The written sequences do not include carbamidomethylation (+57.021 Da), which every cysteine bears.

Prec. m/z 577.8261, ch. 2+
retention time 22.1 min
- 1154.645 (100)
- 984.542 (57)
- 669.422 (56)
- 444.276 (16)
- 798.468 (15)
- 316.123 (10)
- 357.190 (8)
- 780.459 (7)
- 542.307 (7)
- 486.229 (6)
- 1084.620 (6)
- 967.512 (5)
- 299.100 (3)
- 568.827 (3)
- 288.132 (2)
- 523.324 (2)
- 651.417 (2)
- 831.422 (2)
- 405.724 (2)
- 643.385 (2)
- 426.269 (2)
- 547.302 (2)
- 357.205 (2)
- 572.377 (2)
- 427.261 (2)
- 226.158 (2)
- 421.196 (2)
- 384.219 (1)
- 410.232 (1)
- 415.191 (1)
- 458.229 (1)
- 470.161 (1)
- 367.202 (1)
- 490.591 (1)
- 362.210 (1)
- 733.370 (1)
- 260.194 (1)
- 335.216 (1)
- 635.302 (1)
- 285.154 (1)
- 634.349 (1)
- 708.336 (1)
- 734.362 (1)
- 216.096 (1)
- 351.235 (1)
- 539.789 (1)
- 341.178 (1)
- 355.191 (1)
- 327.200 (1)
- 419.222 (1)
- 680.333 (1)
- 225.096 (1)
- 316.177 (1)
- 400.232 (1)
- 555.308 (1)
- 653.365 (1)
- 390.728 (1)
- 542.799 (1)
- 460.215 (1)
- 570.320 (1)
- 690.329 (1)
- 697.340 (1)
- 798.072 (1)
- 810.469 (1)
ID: AVWEPKPSLK, 0.99
Matched intensity: 83%
Cleavages seen: 7 of 9
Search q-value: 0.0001
Measured neutral mass: 1153.638 Da
Order not shown by the fragments: P7-S8, L9-K10
Ion assignments:
- 260.194: y2
- 444.276: y4
- 572.377: y5
- 669.422: y6
- 335.216: y6²⁺
- 798.468: y7
- 984.542: y8
- 542.307: y9²⁺
- 357.190: b3
- 486.229: b4
- 426.269: y4-H2O
- 651.417: y6-H2O
- 780.459: y7-H2O
- 390.728: y7-H2O²⁺
- 967.512: y8-NH3
- 568.827: precursor-H2O²⁺
- 1154.645: precursor
- 288.132: int. WE-CO
- 316.123: int. WE
- 415.191: int. VWE

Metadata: Digested with trypsin.